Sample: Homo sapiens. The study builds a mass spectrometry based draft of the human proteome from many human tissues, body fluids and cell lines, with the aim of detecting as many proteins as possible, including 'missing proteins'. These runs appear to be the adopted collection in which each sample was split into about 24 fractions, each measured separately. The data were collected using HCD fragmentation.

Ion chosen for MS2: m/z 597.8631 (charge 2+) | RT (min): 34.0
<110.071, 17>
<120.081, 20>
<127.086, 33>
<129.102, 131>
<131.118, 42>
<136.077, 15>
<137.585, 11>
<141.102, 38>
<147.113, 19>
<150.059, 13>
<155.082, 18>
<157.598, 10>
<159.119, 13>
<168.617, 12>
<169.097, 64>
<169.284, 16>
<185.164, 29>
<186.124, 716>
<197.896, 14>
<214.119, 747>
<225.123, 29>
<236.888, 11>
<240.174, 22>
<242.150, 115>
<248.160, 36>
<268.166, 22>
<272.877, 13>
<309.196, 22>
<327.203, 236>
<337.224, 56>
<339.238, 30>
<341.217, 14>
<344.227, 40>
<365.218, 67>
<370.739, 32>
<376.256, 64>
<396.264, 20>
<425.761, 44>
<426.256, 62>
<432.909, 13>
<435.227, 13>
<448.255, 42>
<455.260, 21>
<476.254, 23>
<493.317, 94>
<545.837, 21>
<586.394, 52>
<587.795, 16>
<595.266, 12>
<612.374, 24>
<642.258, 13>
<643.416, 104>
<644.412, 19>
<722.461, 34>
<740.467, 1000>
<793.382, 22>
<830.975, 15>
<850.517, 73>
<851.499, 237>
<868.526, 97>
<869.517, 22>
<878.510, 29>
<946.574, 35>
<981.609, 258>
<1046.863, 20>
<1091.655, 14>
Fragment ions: y(1) = 147.113; y(2) = 248.160; y(3) = 376.256; y(5) = 586.394; y(6) = 643.416; y(7) = 740.467; y(7)(2+) = 370.739; y(8) = 868.526; y(9) = 981.609; b(2) = 214.119; b(3) = 327.203; b(4) = 455.260; y(1)-H2O = 129.102; y(7)-H2O = 722.461; y(8)-H2O = 850.517; y(8)-NH3 = 851.499; y(8)-H2O(2+) = 425.761; y(8)-NH3(2+) = 426.256; b(3)-H2O = 309.196; a(2) = 186.124; internal PG-CO = 127.086; internal PG = 155.082; internal IQ = 242.150; internal GPI = 268.166; internal PIK = 339.238; internal VIQ = 341.217; internal PGPI = 365.218; internal GPIK = 396.264; internal PGPIK = 493.317
Putative peptide: NVIQPGPIKTK (prob. 99%)
Mods: none | Chemical formula: C54H95N15O15 | Protein match: 2,4-dienoyl-CoA reductase [(3E)-enoyl-CoA-producing], mitochondrial (DECR1, Q16698) | Position in protein: 236-246 | Organism: Homo sapiens | Neutral mass: 1193.712 Da